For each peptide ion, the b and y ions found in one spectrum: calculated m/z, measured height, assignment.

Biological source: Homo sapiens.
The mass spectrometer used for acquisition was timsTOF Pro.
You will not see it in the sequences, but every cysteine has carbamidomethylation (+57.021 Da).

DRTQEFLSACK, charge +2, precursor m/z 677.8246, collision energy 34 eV
mz[307.143]=4631 (y2)
mz[373.183]=10000 (b3)
mz[378.181]=5684 (y3)
mz[465.213]=3264 (y4)
mz[630.284]=6104 (b5)
mz[777.353]=5156 (b6)
mz[854.408]=3052 (y7)
mz[890.437]=2316 (b7)
mz[977.469]=2632 (b8)
mz[1048.506]=2211 (b9)
mz[1083.514]=8213 (y9)

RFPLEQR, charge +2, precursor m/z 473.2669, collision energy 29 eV
mz[303.178]=8584 (y2)
mz[304.177]=6060 (b2)
mz[401.230]=4849 (b3)
mz[432.220]=3030 (y3)
mz[514.314]=3738 (b4)
mz[545.304]=7070 (y4)
mz[642.357]=10000 (y5)
mz[643.356]=8887 (b5)
mz[771.415]=3435 (b6)
mz[789.425]=9800 (y6)

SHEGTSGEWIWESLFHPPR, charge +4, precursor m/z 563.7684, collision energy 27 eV
mz[383.722]=10000 (y6(2+))
mz[427.238]=8115 (y7(2+))
mz[506.283]=4824 (y4)
mz[584.799]=8237 (y9(2+))
mz[785.306]=6001 (b8)
mz[853.468]=3647 (y7)
mz[971.385]=4707 (b9)

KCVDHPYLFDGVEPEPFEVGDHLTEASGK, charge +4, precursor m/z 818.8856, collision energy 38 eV
mz[289.133]=4539 (b2)
mz[291.166]=7236 (y3)
mz[362.203]=4114 (y4)
mz[369.174]=6665 (b6(2+))
mz[450.705]=8013 (b7(2+))
mz[491.246]=3191 (y5)
mz[503.228]=3120 (b4)
mz[507.247]=5176 (b8(2+))
mz[507.746]=6240 (y10(2+))
mz[557.280]=10000 (y11(2+))
mz[580.781]=4468 (b9(2+))
mz[592.294]=4043 (y6)
mz[621.802]=3689 (y12(2+))
mz[638.295]=6030 (b10(2+))
mz[640.287]=6172 (b5)
mz[666.806]=8794 (b11(2+))
mz[695.336]=6030 (y13(2+))
mz[705.378]=6455 (y7)
mz[716.340]=4751 (b12(2+))
mz[737.340]=780 (b6)
mz[743.862]=7163 (y14(2+))
mz[780.861]=8794 (b13(2+))
mz[842.437]=4326 (y8)
mz[856.910]=6455 (y16(2+))
mz[893.909]=3333 (b15(2+))
mz[900.403]=2269 (b7)
mz[921.431]=3901 (y17(2+))
mz[942.435]=3618 (b16(2+))
mz[957.464]=4609 (y9)
mz[970.965]=4397 (y18(2+))
mz[999.476]=3901 (y19(2+))
mz[1013.487]=4822 (b8)
mz[1014.485]=4751 (y10)
mz[1056.990]=3760 (y20(2+))
mz[1080.491]=5674 (b18(2+))
mz[1113.553]=3120 (y11)
mz[1130.524]=5034 (y21(2+))
mz[1160.556]=709 (b9)
mz[1242.596]=3545 (y12)
mz[1268.598]=3333 (y23(2+))
mz[1284.579]=2482 (b22(2+))
mz[1332.604]=3901 (b11)
mz[1389.664]=780 (y13)
mz[1431.673]=780 (b12)
mz[1486.717]=3474 (y14)
mz[1560.715]=709 (b13)

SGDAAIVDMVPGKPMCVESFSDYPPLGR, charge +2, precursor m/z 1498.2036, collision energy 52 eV
mz[402.162]=7153 (b5)
mz[515.246]=1982 (b6)
mz[539.330]=10000 (y5)
mz[702.393]=5518 (y6)
mz[817.420]=862 (y7)
mz[860.382]=2759 (b9)
mz[959.450]=6377 (b10)
mz[1267.595]=862 (y11)

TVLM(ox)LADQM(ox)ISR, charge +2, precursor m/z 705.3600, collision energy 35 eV
mz[314.207]=7822 (b3)
mz[375.235]=8516 (y3)
mz[461.243]=10000 (b4)
mz[522.270]=2673 (y4)
mz[574.327]=1287 (b5)
mz[645.364]=2573 (b6)
mz[650.329]=3069 (y5)
mz[760.391]=1287 (b7)
mz[765.356]=2971 (y6)
mz[836.393]=4556 (y7)
mz[888.450]=4851 (b8)
mz[949.477]=4753 (y8)
mz[1096.513]=2673 (y9)
mz[1209.597]=2278 (y10)